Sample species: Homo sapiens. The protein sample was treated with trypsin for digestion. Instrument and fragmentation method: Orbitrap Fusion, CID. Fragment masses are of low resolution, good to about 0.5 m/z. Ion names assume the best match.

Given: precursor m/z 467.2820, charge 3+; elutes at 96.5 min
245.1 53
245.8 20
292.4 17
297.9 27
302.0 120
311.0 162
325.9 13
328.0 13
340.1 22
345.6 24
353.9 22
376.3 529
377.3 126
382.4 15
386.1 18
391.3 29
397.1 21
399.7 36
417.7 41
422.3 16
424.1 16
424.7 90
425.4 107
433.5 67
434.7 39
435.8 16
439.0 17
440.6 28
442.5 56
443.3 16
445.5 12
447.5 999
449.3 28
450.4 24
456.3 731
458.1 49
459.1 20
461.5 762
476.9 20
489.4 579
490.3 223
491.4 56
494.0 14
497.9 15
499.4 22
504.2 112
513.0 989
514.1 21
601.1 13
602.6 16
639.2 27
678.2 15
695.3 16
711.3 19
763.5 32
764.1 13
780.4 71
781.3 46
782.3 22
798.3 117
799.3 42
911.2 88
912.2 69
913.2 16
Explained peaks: 376.3 -> y1+ +K(+229.16) | 489.4 -> y2+ +I | 245.1 -> y2++ | 302.0 -> y3++ +I | 798.3 -> b5+ | 399.7 -> b5++ | 456.3 -> b6++ +I | 513.0 -> b7++ +I | 780.4 -> b5-H2O+ | 447.5 -> b6-H2O++ | 461.5 -> prec-H2O+++ | 490.3 -> y2+ isotope | 781.3 -> b5-H2O+ isotope | 799.3 -> b5+ isotope
Suggested sequence: (+229.16)-FNYGSIIK(+229.16), secure, 99%
Modifications: a TMT 6/10/11-plex tag on the N-terminus and a TMT 6/10/11-plex tag on K8 | Formula: C61[13C]8H108N12[15N]2O16 | Precursor mass error: -2.5 ppm | Intensity explained: 75% | Backbone bonds with an ion: 3 of 7 | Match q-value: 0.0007 | Protein match: Carboxypeptidase A1 (CPA1, P15085) | Position in protein: 348-355 | Protein's organism: Homo sapiens | Precursor neutral mass: 1398.824 Da | Stretches of unproven order: F1-S5